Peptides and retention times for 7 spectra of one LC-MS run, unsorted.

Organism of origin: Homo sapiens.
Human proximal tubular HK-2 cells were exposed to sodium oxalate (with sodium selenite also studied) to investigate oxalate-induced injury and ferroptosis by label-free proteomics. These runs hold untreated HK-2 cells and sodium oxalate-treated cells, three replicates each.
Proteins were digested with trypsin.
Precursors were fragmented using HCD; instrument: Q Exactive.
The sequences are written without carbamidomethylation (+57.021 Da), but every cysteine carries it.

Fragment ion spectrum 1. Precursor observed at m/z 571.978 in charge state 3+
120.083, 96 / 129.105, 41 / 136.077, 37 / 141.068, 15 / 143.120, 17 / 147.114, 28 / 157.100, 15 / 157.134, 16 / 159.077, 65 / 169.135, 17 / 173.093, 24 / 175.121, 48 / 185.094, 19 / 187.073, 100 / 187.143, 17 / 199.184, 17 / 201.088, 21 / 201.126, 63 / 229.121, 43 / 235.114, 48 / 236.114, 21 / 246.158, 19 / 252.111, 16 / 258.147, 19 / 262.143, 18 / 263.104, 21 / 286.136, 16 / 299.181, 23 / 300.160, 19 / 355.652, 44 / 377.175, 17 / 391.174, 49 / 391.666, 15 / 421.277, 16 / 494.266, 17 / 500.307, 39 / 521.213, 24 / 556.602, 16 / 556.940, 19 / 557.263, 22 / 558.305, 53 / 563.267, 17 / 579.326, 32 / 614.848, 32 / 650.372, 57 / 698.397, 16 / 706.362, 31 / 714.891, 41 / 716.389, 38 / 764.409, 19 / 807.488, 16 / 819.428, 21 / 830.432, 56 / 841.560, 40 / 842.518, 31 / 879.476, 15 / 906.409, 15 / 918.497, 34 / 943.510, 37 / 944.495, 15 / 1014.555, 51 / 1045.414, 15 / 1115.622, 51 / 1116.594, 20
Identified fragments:
y1+ 175.121
y4+ 579.326
y5+ 716.389
y6+ 830.432
y7+ 943.510
y8+ 1014.555
y9++ 558.305
y10++ 614.848
y11++ 650.372
y12++ 714.891
b2+ 187.073
a2+ 159.077
a3+ 258.147
internal-AVE 300.160
imm Y 136.077
Peptide: DAVEALTALNHYQIR [99%]
Recorded at 75.3 min

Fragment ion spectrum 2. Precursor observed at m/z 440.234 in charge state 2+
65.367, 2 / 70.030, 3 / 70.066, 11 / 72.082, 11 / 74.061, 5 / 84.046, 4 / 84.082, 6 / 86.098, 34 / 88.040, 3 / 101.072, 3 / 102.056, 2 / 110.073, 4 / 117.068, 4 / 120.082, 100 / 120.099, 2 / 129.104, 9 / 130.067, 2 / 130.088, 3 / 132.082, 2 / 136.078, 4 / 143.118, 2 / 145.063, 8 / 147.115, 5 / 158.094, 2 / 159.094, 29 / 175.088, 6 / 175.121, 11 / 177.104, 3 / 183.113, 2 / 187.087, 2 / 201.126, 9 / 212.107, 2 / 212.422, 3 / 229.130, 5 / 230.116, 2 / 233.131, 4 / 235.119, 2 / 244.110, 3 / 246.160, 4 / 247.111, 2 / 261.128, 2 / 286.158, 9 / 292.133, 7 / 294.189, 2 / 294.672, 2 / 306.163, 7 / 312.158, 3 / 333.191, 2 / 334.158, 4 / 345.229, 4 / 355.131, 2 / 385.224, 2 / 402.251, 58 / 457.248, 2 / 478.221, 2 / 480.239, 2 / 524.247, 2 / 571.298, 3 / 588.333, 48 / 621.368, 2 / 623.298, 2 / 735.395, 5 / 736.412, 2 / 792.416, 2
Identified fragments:
y1+ 175.121
y2+ 246.160
y3+ 345.229
y4+ 402.251
y5+ 588.333
y5++ 294.672
y6+ 735.395
y7+ 792.416
b2+ 145.063
b3+ 292.133
b4+ 478.221
y1-NH3+ 158.094
y2-NH3+ 229.130
y4-NH3+ 385.224
y5-NH3+ 571.298
y5-NH3++ 286.158
a2+ 117.068
internal-WG 244.110
internal-FW-CO 306.163
internal-FW 334.158
imm V 72.082
imm F 120.082
imm W 159.094
Peptide: SGFWGVAR [99%]
Recorded at 34.4 min

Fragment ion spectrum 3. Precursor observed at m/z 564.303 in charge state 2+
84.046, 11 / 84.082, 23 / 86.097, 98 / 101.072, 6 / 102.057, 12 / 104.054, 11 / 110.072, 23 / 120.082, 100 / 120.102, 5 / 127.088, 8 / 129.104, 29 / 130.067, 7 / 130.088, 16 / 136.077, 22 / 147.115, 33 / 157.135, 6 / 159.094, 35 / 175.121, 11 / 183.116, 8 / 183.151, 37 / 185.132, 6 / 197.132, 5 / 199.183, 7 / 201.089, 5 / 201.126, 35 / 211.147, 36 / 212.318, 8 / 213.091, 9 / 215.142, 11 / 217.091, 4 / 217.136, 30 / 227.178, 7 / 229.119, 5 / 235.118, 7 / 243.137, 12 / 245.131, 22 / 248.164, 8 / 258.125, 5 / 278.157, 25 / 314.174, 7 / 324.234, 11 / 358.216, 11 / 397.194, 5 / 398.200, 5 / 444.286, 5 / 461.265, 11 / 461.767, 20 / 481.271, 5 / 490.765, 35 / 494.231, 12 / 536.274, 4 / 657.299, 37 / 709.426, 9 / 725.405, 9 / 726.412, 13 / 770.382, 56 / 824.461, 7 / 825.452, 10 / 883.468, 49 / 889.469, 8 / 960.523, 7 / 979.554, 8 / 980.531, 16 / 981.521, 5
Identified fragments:
y1+ 147.115
y2+ 278.157
y4+ 494.231
y5+ 657.299
y6+ 770.382
y7+ 883.468
y8+ 980.531
y8++ 490.765
b2+ 245.131
b3+ 358.216
y1-H2O+ 129.104
y1-NH3+ 130.088
a2+ 217.136
internal-PL-CO 183.151
internal-LI-CO 199.183
internal-PL 211.147
internal-LI 227.178
internal-PLI 324.234
imm E-H2O 84.046
imm K-NH3 84.082
imm L/I 86.097
imm E 102.057
imm M 104.054
imm F 120.082
imm Y 136.077
Peptide: FPLIYSEMK [99%]
Recorded at 66.0 min

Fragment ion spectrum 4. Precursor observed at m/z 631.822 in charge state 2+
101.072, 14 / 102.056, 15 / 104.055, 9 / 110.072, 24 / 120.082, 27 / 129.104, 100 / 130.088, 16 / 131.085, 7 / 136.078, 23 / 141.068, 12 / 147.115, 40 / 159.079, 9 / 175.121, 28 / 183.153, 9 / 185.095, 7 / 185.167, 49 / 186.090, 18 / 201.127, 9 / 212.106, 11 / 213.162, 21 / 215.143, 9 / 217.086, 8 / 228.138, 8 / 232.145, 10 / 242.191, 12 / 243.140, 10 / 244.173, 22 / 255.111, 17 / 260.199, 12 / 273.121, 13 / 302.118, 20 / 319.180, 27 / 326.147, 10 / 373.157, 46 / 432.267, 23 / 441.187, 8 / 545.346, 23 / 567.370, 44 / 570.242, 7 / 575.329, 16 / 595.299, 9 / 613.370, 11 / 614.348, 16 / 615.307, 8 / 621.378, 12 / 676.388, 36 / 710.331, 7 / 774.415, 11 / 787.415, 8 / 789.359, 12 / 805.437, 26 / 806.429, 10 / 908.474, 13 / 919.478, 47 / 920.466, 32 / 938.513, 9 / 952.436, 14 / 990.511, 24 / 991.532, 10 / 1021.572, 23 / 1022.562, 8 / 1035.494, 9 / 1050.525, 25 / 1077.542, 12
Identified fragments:
y1+ 175.121
y2+ 232.145
y3+ 319.180
y4+ 432.267
y5+ 545.346
y6+ 676.388
y7+ 805.437
y8+ 919.478
y9+ 990.511
y10+ 1077.542
b3+ 186.090
b4+ 273.121
y7-H2O+ 787.415
b4-H2O+ 255.111
b5-H2O+ 326.147
imm E 102.056
imm M 104.055
Peptide: GGASANEMLLSGR [99%]
Recorded at 26.2 min

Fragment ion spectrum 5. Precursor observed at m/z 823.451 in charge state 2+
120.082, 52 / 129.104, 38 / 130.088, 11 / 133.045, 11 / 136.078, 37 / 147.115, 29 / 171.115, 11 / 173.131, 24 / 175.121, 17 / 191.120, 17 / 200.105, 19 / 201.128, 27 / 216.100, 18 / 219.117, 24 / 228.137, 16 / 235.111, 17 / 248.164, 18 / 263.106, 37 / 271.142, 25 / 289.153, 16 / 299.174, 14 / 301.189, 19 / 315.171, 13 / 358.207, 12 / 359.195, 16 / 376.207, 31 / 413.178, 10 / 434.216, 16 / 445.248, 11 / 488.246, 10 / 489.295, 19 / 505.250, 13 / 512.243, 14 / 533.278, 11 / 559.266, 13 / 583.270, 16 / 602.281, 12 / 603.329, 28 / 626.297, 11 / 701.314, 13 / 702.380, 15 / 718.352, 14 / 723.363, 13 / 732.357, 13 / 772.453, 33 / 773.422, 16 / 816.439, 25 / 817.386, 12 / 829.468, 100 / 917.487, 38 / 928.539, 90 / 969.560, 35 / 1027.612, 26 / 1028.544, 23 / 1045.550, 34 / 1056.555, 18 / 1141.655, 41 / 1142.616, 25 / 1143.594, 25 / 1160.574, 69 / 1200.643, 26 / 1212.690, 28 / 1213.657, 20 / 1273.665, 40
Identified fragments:
y1+ 147.115
y2+ 248.164
y6+ 772.453
y7+ 829.468
y8+ 928.539
y9+ 1027.612
y10+ 1141.655
y11+ 1212.690
b2+ 219.117
b5+ 505.250
y1-H2O+ 129.104
y1-NH3+ 130.088
y3-NH3+ 359.195
a2+ 191.120
imm F 120.082
Peptide: FASQANVVGPWIQTK [99%]
Recorded at 65.1 min

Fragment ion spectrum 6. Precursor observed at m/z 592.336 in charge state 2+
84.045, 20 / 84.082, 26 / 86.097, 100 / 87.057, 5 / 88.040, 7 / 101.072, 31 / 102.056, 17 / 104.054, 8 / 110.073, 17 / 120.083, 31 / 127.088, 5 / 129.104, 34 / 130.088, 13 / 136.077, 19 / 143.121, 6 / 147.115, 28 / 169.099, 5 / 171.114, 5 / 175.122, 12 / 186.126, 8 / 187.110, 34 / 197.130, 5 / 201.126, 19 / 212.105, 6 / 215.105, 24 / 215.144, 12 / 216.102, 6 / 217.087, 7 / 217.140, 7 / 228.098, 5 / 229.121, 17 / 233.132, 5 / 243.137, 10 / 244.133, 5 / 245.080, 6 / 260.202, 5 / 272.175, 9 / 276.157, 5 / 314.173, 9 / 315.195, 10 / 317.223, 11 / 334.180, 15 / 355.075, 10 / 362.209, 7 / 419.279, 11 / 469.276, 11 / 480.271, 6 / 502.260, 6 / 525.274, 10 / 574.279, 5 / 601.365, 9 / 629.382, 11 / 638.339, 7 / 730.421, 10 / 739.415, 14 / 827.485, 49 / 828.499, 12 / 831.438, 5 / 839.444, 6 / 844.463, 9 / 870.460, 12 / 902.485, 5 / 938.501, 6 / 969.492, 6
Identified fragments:
y1+ 175.122
y2+ 272.175
y5+ 629.382
y5++ 315.195
y6+ 730.421
y7+ 827.485
b2+ 229.121
y8-NH3+ 938.501
y8-H2O++ 469.276
a2+ 201.126
imm E-H2O 84.045
imm L/I 86.097
imm Q 101.072
imm E 102.056
imm F 120.083
Peptide: VEQPTPFLPR [99%]
Recorded at 42.7 min

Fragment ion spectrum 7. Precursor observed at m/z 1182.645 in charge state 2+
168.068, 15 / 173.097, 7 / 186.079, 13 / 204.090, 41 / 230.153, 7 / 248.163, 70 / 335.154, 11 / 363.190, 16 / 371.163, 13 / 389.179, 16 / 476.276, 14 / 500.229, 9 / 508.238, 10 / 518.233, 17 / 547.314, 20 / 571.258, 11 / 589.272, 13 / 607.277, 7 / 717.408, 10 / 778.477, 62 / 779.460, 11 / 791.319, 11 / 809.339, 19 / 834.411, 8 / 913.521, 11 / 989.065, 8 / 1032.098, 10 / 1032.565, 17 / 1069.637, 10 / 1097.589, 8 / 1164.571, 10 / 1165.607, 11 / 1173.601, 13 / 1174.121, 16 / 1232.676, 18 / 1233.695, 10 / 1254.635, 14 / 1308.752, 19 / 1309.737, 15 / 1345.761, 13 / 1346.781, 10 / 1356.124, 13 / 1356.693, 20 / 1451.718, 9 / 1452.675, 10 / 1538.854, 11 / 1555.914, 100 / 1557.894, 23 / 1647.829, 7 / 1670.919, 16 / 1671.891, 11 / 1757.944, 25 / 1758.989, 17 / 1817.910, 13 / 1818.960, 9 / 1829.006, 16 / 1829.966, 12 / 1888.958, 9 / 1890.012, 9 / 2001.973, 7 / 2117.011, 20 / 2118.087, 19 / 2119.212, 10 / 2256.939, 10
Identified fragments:
y2+ 248.163
y3+ 363.190
y4+ 476.276
y5+ 547.314
y7+ 717.408
y9+ 913.521
y10+ 1069.637
y11+ 1232.676
y12+ 1345.761
y14+ 1555.914
y14++ 778.477
y15+ 1670.919
y17+ 1829.006
b6+ 607.277
b8+ 809.339
b13+ 1451.718
b15+ 1647.829
b17+ 1817.910
b18+ 1888.958
y2-H2O+ 230.153
b4-H2O+ 371.163
b5-H2O+ 518.233
b6-H2O+ 589.272
b8-H2O+ 791.319
precursor-H2O++ 1173.601
precursor-NH3++ 1174.121
Peptide: ATESFASDPILYRPVAVALDTK [99%]
Recorded at 98.6 min